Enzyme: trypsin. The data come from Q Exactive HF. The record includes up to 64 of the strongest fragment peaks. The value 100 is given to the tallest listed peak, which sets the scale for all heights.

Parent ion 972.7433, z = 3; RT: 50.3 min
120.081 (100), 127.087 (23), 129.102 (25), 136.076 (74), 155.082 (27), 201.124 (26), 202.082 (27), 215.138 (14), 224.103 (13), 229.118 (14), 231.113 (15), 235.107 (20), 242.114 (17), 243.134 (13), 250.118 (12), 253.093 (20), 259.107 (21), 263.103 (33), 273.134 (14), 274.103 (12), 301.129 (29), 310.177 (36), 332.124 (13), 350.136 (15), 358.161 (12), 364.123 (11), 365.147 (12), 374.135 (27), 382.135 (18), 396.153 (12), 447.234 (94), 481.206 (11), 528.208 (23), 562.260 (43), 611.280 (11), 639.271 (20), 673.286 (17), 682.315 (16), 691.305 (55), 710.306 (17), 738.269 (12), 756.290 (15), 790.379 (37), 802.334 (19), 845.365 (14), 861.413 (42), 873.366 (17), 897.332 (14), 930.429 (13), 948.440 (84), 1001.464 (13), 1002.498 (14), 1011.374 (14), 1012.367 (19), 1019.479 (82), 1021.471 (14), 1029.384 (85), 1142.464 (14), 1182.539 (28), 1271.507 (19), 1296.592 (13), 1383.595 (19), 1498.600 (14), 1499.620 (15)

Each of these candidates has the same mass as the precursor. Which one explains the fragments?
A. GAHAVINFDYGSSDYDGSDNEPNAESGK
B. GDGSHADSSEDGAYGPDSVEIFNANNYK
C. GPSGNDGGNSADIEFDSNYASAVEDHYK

Pick C, GPSGNDGGNSADIEFDSNYASAVEDHYK.

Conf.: 0.99
Ion assignments: F immonium (120.081), a2 (127.087), y1-H2O (129.102), Y immonium (136.076), b2 (155.082), internal DI-CO (201.124), internal NS (202.082), internal IE-CO (215.138), b3-H2O (224.103), internal DI (229.118), internal YA (235.107), b3 (242.114), internal IE (243.134), internal DH (253.093), internal FD (263.103), internal HY-CO (273.134), internal SAD (274.103), internal HY (301.129), y2 (310.177), internal FDS-H2O (332.124), internal FDS (350.136), internal DIE (358.161), internal EDH-H2O (364.123), internal SNY (365.147), internal EDH (382.135), b5-NH3 (396.153), y3 (447.234), internal VEDH (481.206), b6 (528.208), y4 (562.260), y5-H2O (673.286), y5 (691.305), b9-H2O (738.269), b9 (756.290), y6 (790.379), y7 (861.413), b11-NH3 (897.332), y8-H2O (930.429), y8 (948.440), y9-H2O (1001.464), b12-H2O (1011.374), b12-NH3 (1012.367), y9 (1019.479), b12 (1029.384), b13 (1142.464), y10 (1182.539), b14 (1271.507), y11 (1296.592)